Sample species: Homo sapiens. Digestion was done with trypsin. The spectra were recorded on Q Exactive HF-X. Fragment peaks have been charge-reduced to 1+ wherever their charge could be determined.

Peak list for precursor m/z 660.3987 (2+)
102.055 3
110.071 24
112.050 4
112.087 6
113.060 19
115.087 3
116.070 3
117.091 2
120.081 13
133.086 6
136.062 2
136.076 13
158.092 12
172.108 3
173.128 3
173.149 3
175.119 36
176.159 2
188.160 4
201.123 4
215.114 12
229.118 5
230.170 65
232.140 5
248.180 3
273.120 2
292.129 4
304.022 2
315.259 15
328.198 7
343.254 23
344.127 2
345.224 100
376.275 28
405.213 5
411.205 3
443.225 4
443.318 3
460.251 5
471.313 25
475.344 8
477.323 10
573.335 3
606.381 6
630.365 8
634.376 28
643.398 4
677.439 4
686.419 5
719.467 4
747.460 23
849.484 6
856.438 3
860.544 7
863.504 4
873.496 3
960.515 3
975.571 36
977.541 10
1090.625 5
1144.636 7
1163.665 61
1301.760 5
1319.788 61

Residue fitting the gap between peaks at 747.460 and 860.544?
They sit 113.084 apart, and that matches leucine or isoleucine (L/I) (residue mass 113.084).

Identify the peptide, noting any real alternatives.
{"[TMT6plex]-LQYLIDLGR": "high"}

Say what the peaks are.
y1 +R	175.119
y2 +G	232.140
y3 +L	345.224
y4 +D	460.251
y5 +I	573.335
y6 +L	686.419
y7 +Y	849.484
y8 +Q	977.541
b1 +[TMT6plex]-L	343.254
b2 +Q	471.313
b3 +Y	634.376
b4 +L	747.460
b5 +I	860.544
b6 +D	975.571
y1-NH3	158.092
y2-NH3	215.114
y3-NH3	328.198
y4-NH3	443.225
y8-NH3	960.515
a1	315.259
a2	443.318
a3	606.381
a4	719.467
parent	1319.788
internal ID-CO	201.123
internal ID	229.118
internal QY	292.129
internal QYL	405.213
imm R-NH3	112.087
imm Y	136.076
tag ion	230.170

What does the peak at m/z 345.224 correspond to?
At m/z 345.224: y3, corresponding to the last 3 residues (LGR), charge 1+.

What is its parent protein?
Large ribosomal subunit protein uL15m (MRPL15, Q9P015), residues 101 to 109.

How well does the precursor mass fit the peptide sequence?
Calculated m/z: 660.3979; error: +1.3 ppm.